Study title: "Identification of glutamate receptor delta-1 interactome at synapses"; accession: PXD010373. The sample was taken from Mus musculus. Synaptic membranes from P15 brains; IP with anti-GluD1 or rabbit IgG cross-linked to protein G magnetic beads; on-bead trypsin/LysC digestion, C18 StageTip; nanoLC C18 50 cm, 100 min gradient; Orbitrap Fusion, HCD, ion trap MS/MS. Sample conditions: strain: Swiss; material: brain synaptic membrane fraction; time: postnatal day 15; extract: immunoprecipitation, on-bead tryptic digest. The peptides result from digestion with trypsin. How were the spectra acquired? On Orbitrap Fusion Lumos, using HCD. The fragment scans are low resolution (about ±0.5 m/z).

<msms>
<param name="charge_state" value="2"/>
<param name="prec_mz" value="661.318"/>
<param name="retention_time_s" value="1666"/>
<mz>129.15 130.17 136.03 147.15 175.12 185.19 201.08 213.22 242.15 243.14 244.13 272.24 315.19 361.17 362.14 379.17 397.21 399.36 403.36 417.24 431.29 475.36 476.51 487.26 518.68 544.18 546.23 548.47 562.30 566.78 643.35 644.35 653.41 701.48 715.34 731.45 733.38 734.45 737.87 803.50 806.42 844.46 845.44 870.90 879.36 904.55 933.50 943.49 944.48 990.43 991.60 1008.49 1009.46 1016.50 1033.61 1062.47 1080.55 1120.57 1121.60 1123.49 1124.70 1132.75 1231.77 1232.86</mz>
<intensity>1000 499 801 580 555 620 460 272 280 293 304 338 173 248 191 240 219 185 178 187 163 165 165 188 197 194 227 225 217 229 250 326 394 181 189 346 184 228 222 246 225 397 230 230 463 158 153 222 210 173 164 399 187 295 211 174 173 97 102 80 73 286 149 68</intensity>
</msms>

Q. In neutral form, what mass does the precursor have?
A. Neutral mass: 1320.621 Da; formula: (m/z − 1.00728) × 2.

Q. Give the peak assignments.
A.
y1 +R 175.12
y3 +EL 417.24
y4 +E 546.23
y7 +TTM 879.36
y8 +E 1008.49
y9 +L 1121.60
b2 +EA 201.08
b5 +LET 544.18
y8-18 990.43
b9-18 1016.50
y8 M+1 1009.46

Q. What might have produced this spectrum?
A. {"EALETTMEELR": "99%"}

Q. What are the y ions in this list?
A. y1, y3, y4, y7, y8 and y9.

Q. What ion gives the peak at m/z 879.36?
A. m/z 879.36 = y7; the last 7 residues (TTMEELR), charge 1+.

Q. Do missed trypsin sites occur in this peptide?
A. Zero.

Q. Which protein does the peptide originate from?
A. Ciliary rootlet coiled-coil protein 2 (Crocc2, F6XLV1), residues 511 to 521.